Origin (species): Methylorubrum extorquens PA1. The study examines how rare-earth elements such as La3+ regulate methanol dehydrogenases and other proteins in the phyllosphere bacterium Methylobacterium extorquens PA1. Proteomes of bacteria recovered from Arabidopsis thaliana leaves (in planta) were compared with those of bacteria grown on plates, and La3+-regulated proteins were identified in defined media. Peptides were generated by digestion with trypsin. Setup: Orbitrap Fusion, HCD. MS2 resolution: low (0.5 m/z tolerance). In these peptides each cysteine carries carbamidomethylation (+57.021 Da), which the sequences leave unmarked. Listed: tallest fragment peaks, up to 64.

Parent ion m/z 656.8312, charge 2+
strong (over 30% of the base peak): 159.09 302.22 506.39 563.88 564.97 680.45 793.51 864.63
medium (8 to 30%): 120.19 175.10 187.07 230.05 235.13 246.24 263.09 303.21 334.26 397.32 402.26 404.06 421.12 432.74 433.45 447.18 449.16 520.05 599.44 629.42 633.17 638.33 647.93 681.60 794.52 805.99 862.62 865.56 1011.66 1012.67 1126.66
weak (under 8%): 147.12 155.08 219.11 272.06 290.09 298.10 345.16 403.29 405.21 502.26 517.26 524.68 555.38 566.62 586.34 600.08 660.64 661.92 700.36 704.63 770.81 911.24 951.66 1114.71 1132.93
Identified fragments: 175.10 is y1, 402.26 is y3, 680.45 is y5, 793.51 is y6, 397.32 is y6^2, 864.63 is y7, 432.74 is y7^2, 1011.66 is y8, 506.39 is y8^2, 1126.66 is y9, 563.88 is y9^2, 599.44 is y10^2, 187.07 is b2, 302.22 is b3, 449.16 is b4, 520.05 is b5, 633.17 is b6, 911.24 is b8, 502.26 is b5-H2O, 159.09 is a2, 421.12 is a4, 647.93 is parent-H2O^2, 120.19 is imm(F), 681.60 is y5 isotope, 794.52 is y6 isotope, 865.56 is y7 isotope, 1012.67 is y8 isotope
Top candidate: DADFALDYVKR (0.99)
Modifications: none
Chemical formula: C59H89N15O19
Precursor error: +1.5 ppm
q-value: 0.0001
Precursor neutral mass: 1311.648 Da
Stretches of unproven order: D7-Y8, V9-K10